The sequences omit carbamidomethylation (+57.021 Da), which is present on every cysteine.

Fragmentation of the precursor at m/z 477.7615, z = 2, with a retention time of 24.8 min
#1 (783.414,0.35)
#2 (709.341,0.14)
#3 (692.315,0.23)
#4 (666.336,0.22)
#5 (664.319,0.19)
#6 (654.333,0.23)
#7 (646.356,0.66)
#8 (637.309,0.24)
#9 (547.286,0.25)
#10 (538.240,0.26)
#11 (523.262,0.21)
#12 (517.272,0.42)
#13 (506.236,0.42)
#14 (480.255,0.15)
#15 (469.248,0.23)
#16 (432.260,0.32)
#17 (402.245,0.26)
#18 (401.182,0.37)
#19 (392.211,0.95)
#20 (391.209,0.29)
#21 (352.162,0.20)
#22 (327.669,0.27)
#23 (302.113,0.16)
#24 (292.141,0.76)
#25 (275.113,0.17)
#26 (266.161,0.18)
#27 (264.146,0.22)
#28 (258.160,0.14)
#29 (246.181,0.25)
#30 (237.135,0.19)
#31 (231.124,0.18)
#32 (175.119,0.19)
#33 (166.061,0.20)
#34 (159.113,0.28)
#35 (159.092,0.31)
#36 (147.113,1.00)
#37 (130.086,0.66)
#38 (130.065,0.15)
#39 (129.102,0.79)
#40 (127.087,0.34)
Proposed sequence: [Carbamyl]-KHVDWVK [99%]
Modified residues: carbamylation on the N-terminus
Molecular formula: C44H67N13O11
Matched intensity: 69%
Bonds covered: 6 of 6
Measured neutral mass: 953.508 Da
Fragment annotation:
#1 (783.414,0.35) (y6)
#2 (709.341,0.14) (b5)
#3 (692.315,0.23) (b5-NH3)
#4 (666.336,0.22) (n/a)
#5 (664.319,0.19) (n/a)
#6 (654.333,0.23) (n/a)
#7 (646.356,0.66) (y5)
#8 (637.309,0.24) (n/a)
#9 (547.286,0.25) (y4)
#10 (538.240,0.26) (int HVDW)
#11 (523.262,0.21) (b4)
#12 (517.272,0.42) (n/a)
#13 (506.236,0.42) (b4-NH3)
#14 (480.255,0.15) (n/a)
#15 (469.248,0.23) (parent-NH3++)
#16 (432.260,0.32) (y3)
#17 (402.245,0.26) (n/a)
#18 (401.182,0.37) (int VDW)
#19 (392.211,0.95) (y6++)
#20 (391.209,0.29) (b3-NH3)
#21 (352.162,0.20) (int HVD)
#22 (327.669,0.27) (n/a)
#23 (302.113,0.16) (int DW)
#24 (292.141,0.76) (b2-NH3)
#25 (275.113,0.17) (n/a)
#26 (266.161,0.18) (n/a)
#27 (264.146,0.22) (n/a)
#28 (258.160,0.14) (n/a)
#29 (246.181,0.25) (y2)
#30 (237.135,0.19) (int HV)
#31 (231.124,0.18) (n/a)
#32 (175.119,0.19) (n/a)
#33 (166.061,0.20) (n/a)
#34 (159.113,0.28) (n/a)
#35 (159.092,0.31) (imm. W)
#36 (147.113,1.00) (y1)
#37 (130.086,0.66) (y1-NH3)
#38 (130.065,0.15) (n/a)
#39 (129.102,0.79) (y1-H2O)
#40 (127.087,0.34) (n/a)

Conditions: The analysed material came from Homo sapiens. Sample conditions: clinical group: histologically normal; time: adult; material: CD4+ T cells; extract: basic reversed-phase peptide fractionation; method: basic reversed-phase fractionation, LTQ Orbitrap Elite; fraction: 14. Enzyme used for proteolysis: trypsin. Fragmentation technique: HCD.